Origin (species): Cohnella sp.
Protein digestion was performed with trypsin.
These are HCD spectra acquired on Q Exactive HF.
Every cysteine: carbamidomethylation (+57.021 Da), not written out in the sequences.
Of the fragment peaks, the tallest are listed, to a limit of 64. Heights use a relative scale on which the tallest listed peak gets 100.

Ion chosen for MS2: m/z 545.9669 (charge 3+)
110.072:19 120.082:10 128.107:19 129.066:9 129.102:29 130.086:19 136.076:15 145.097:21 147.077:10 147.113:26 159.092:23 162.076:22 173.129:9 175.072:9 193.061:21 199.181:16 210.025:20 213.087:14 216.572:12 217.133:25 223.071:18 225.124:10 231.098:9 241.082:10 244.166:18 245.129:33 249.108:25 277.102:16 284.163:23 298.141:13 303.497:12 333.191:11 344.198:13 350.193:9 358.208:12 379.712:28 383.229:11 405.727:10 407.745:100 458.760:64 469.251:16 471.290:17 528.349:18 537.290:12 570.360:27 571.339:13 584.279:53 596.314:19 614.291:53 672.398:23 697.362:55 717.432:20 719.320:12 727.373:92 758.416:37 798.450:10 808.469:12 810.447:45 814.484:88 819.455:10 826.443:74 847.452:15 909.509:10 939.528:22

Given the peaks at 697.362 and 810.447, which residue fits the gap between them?
It works out to 113.085, which fits leucine or isoleucine (L/I) (residue mass 113.084).

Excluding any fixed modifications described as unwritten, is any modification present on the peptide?
No modifications to list.

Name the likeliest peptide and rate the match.
NRVDELVLIDANHK
Assignment confidence: 99%

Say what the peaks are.
110.072 H immonium | 129.102 y1-H2O | 130.086 y1-NH3 | 147.113 y1 | 405.727 y7++ | 469.251 y4 | 584.279 y5 | 614.291 b5 | 697.362 y6 | 727.373 b6 | 798.450 a7 | 810.447 y7 | 826.443 b7 | 909.509 y8 | 939.528 b8